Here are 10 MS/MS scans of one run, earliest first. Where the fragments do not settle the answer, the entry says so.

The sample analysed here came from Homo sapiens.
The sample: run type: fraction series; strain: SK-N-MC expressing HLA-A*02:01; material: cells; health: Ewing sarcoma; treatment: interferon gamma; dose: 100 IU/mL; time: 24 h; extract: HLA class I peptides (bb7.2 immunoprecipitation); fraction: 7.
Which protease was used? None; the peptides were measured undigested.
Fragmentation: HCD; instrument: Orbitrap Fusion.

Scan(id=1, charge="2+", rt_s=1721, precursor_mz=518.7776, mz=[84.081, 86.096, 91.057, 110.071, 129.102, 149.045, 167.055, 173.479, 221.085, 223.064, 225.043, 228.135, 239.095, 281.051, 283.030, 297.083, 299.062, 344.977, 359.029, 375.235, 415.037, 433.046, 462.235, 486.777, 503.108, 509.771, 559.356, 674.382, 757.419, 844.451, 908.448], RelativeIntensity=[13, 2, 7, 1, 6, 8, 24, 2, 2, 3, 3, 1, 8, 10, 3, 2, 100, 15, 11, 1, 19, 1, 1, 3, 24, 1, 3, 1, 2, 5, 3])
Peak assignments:
84.081  immonium K-NH3
86.096  immonium L/I
375.235  y3
486.777  precursor-CH4SO(2+)
509.771  precursor-H2O(2+)
559.356  y5
674.382  y6
757.419  y7-CH4SO
844.451  y8-CH4SO
908.448  y8
Suggested sequence: KSM(+15.99)DAIRSL, high
Precursor mass error: +2.3 ppm | From protein: ATP-dependent RNA helicase DDX50 (DDX50, Q9BQ39) | Position in protein: 526-534

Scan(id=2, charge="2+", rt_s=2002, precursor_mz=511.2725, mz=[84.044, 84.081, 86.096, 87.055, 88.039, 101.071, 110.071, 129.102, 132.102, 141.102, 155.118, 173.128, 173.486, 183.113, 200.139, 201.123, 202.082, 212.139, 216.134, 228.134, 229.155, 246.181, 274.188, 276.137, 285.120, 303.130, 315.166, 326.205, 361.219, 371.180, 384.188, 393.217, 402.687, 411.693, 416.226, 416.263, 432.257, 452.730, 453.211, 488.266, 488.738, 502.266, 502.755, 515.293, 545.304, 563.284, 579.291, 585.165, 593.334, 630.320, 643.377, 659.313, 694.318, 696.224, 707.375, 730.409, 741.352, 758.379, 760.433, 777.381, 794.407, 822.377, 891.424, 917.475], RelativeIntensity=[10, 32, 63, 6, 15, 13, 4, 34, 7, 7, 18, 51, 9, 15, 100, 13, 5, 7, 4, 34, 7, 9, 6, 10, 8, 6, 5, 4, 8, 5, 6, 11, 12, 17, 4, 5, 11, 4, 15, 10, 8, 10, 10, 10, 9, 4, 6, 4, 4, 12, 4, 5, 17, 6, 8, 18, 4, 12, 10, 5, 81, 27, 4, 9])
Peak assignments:
84.081  immonium K-NH3
86.096  immonium L/I
87.055  a1
200.139  a2
228.134  b2
229.155  y2-NH3
246.181  y2
285.120  internal SNT-H2O
303.130  internal SNT
315.166  b3
393.217  y3
452.730  b8(2+)
502.266  precursor-H2O(2+)
502.755  precursor-NH3(2+)
593.334  y5
643.377  y6-CH4SO
707.375  y6
730.409  y7-CH4SO
777.381  y7-NH3
794.407  y7
Suggested sequence: NISNTVM(+15.99)KV, high
Precursor mass error: +3.0 ppm | From protein: Heat shock 70 kDa protein 14 (HSPA14, Q0VDF9) | Position in protein: 59-67
Likely interfering peptide: SLQDM(+15.99)ASRV/2 at m/z 511.75, with b2 201.123, y2 274.188, y3 361.219, y4 432.257, y5 579.291, y6 694.318, y7 822.377

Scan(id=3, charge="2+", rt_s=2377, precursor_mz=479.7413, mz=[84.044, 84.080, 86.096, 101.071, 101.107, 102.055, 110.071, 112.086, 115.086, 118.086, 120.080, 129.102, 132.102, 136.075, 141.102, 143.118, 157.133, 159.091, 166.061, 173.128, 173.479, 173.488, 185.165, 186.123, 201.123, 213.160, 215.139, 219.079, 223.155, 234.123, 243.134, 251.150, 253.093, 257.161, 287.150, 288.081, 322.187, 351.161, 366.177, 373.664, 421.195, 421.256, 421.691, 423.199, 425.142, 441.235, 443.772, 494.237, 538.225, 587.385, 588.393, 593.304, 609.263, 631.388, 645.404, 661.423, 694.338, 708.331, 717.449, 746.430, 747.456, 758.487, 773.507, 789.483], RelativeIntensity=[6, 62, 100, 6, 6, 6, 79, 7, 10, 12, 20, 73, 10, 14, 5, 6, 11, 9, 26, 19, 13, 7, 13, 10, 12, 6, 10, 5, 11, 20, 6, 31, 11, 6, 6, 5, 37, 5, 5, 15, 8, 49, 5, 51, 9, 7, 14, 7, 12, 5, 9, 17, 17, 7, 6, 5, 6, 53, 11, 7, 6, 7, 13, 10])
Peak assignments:
86.096  immonium L/I
110.071  immonium H
112.086  immonium R-NH3
118.086  y1
120.080  immonium F
223.155  a2
251.150  b2
253.093  internal HD
257.161  y2-NH3
288.081  internal DGD
366.177  b3
421.256  y3
423.199  b4
425.142  internal HDGD
538.225  b5
593.304  y5
708.331  y6
Suggested sequence: IHDGDFRV, moderate

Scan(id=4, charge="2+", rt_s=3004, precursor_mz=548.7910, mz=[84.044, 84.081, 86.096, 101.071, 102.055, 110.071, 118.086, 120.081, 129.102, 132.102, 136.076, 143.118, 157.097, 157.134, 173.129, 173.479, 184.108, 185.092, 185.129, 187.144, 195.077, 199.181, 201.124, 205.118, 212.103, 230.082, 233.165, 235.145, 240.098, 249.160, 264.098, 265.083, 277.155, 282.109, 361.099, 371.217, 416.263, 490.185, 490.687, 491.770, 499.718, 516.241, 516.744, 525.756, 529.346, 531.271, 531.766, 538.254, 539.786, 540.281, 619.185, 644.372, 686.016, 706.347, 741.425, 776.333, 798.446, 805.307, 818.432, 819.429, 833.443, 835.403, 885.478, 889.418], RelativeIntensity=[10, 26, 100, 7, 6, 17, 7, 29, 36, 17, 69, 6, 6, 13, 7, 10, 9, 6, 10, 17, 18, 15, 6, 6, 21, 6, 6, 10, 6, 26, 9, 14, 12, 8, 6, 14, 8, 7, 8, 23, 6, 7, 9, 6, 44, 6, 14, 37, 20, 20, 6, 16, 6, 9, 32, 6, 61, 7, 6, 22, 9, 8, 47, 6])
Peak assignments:
86.096  immonium L/I
132.102  y1
157.097  internal PS-CO
184.108  a2
185.092  internal PS
195.077  b2-NH3
212.103  b2
282.109  b3-NH3
371.217  y7(2+)
491.770  y10(2+)
529.346  y5
539.786  precursor-H2O(2+)
540.281  precursor-NH3(2+)
644.372  y6
741.425  y7
798.446  y8
885.478  y9
Suggested sequence: NPSGPDARGLL, very high
Precursor mass error: +0.2 ppm | From protein: Phosphoethanolamine/phosphocholine phosphatase (PHOSPHO1, Q8TCT1) | Position in protein: 148-158

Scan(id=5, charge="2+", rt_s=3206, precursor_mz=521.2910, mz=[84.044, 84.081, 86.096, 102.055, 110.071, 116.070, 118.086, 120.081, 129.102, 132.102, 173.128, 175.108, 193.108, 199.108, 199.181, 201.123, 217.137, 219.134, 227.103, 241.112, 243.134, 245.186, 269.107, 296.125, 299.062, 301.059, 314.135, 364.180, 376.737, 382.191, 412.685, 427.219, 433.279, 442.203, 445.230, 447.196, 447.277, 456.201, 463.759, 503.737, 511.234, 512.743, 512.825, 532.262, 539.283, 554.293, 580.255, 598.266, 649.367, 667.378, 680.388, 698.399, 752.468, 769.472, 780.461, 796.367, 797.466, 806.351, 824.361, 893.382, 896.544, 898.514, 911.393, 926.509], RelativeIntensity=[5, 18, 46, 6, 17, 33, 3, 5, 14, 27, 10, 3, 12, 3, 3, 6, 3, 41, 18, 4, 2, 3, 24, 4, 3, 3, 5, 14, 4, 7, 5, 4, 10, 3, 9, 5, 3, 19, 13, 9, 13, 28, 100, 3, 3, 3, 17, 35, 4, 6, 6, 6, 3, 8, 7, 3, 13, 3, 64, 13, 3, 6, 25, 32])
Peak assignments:
84.044  immonium E-H2O
102.055  immonium E
116.070  y1
120.081  immonium F
217.137  a2
227.103  y2-H2O
427.219  y4-H2O
445.230  y4
463.759  b8(2+)
680.388  b6-H2O
698.399  b6
769.472  a7
797.466  b7
898.514  a8
926.509  b8
Suggested sequence: FPRPVTVEP, moderate
Likely interfering peptide: HMLESPESL/2 at m/z 521.75, with y1 132.102, y2 219.134, b2 269.107, b3 382.191, b4 511.234, y5 532.262, b5 598.266, b7 824.361, b8 911.393

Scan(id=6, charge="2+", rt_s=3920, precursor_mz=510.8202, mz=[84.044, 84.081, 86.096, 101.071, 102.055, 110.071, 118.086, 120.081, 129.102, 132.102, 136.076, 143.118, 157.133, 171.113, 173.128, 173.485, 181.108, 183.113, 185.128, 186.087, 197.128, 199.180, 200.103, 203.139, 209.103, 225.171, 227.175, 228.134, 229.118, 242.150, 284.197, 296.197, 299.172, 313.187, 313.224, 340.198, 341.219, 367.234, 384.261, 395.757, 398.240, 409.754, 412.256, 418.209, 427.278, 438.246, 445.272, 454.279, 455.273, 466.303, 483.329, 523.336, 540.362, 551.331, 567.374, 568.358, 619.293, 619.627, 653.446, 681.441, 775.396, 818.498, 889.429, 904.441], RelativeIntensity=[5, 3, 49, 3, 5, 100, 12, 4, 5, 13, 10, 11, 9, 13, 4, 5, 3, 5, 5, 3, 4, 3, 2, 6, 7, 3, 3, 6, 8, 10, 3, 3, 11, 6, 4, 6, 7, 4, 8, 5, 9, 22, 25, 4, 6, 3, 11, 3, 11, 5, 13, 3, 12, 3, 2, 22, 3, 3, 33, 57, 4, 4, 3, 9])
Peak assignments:
86.096  immonium L/I
110.071  immonium H
132.102  y1
181.108  internal HA-CO
185.128  y2-H2O
186.087  internal NA
199.180  internal LL-CO
203.139  y2
209.103  internal HA
227.175  internal LL
228.134  internal LN
299.172  internal LNA
340.198  y3
409.754  b7(2+)
412.256  internal LNAL
427.278  a4
438.246  b4-NH3
445.272  b8(2+)
455.273  b4
540.362  a5
551.331  b5-NH3
568.358  b5
653.446  a6
681.441  b6
818.498  b7
Suggested sequence: RLNALLHAL, high
Precursor mass error: +1.8 ppm | From protein: Nucleolar pre-ribosomal-associated protein 1 (URB1, O60287) | Position in protein: 1414-1422

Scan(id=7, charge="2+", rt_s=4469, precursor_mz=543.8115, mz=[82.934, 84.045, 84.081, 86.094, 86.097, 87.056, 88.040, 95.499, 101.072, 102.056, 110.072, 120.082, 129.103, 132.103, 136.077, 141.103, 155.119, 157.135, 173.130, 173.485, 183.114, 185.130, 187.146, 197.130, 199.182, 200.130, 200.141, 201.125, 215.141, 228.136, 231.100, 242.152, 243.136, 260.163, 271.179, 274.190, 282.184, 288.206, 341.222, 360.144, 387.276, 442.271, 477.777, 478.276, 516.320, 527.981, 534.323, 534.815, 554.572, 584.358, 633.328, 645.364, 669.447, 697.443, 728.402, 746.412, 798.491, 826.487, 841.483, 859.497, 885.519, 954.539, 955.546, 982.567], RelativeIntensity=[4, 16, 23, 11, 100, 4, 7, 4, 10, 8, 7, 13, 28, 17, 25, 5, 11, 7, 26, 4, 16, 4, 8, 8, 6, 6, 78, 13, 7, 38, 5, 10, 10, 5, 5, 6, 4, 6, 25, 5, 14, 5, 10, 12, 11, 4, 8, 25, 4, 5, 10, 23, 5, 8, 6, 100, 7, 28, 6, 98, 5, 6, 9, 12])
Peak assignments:
84.045  immonium E-H2O
86.097  immonium L/I
87.056  a1
102.056  immonium E
132.103  y1
187.146  internal LT-CO
197.130  internal LT-H2O
200.141  a2
215.141  internal LT
228.136  b2
231.100  internal TE
271.179  y2-NH3
288.206  y2
341.222  b3
360.144  internal TEE
387.276  y3
442.271  b4
516.320  y4
534.815  precursor-H2O(2+)
645.364  y5
728.402  y6-H2O
746.412  y6
841.483  y7-H2O
859.497  y7
Suggested sequence: NLLTEEVRL, very high
Precursor mass error: +0.3 ppm | From protein: Platelet-derived growth factor C (PDGFC, Q9NRA1) | Position in protein: 239-247
Likely interfering peptide: SLIRNLEQL/2 at m/z 543.32, with b2 201.125, y2 260.163, b5 584.358, b6 697.443, b7 826.487, y7 885.519

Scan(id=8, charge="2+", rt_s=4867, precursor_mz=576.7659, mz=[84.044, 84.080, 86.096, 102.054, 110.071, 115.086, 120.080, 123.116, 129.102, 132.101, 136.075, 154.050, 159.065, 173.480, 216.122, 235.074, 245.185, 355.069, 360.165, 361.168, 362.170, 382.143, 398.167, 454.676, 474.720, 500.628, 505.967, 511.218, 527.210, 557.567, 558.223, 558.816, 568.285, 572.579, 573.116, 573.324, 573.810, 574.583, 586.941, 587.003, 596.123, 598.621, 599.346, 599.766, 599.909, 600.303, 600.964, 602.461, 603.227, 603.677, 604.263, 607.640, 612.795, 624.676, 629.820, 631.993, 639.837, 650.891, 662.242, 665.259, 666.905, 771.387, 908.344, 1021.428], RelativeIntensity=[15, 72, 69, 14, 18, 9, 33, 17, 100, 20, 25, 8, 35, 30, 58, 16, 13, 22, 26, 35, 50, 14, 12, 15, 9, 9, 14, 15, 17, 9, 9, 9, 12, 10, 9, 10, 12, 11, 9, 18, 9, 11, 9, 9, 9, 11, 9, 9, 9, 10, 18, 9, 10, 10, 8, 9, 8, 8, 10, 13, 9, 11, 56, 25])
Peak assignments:
84.044  immonium E-H2O
86.096  immonium L/I
102.054  immonium E
120.080  immonium F
132.101  y1
235.074  b2
245.185  y2
382.143  b3
398.167  internal PGEN
527.210  internal PGENE
665.259  b6
771.387  y7
908.344  b8
1021.428  b9
Suggested sequence: SM(+15.99)FPGENELI, high
Precursor mass error: +0.3 ppm | From protein: RWD domain-containing protein 2B (RWDD2B, P57060) | Position in protein: 48-57

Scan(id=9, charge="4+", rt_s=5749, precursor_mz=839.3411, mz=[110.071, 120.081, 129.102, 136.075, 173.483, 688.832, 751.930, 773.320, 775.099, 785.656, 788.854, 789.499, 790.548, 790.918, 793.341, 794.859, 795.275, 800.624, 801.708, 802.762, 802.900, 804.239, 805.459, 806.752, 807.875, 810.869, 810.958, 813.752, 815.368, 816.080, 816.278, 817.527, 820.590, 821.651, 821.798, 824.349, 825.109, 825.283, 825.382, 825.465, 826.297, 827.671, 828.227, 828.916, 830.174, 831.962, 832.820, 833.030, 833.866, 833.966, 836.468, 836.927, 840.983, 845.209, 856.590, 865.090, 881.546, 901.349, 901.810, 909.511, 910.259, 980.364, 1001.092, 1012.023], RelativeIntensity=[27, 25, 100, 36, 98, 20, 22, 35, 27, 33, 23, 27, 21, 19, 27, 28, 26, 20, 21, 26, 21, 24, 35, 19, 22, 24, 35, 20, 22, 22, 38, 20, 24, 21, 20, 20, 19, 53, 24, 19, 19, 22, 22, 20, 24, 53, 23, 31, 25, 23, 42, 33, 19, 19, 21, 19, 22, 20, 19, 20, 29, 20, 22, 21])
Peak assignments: nothing assigned
Suggested sequence: no reliable match

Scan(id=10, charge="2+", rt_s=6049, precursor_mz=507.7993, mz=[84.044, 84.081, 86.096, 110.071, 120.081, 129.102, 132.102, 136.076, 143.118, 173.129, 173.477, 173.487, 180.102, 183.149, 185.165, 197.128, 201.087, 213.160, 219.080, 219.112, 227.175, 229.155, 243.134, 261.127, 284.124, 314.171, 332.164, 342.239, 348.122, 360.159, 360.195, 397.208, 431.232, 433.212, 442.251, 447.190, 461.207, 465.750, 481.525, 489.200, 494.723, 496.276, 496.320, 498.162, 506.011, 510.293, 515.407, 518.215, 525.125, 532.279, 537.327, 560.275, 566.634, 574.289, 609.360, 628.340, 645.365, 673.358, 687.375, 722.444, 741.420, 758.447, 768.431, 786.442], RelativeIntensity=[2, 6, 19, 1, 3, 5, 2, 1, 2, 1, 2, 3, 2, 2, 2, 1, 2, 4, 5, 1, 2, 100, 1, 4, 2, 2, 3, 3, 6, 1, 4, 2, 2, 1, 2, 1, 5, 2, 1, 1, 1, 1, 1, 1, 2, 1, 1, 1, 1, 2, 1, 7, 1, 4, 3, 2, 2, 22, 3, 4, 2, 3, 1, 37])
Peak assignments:
84.044  immonium E-H2O
86.096  immonium L/I
132.102  y1
185.165  a2
201.087  internal AE
213.160  b2
219.080  internal M(+15.99)A
227.175  internal LL
229.155  y2
243.134  internal EL
261.127  internal LM(+15.99)
314.171  internal AEL
332.164  internal LM(+15.99)A
342.239  y3
348.122  internal M(+15.99)AE
360.195  b3
431.232  b4
461.207  internal LM(+15.99)AE
496.276  b5-CH4SO
532.279  a5
560.275  b5
609.360  b6-CH4SO
645.365  a6
673.358  b6
722.444  b7-CH4SO
758.447  a7
768.431  b7-H2O
786.442  b7
Suggested sequence: VLM(+15.99)AELLPL, high
Precursor mass error: +0.9 ppm | From protein: Tubulin epsilon and delta complex protein 2 (TEDC2, Q7L2K0) | Position in protein: 386-394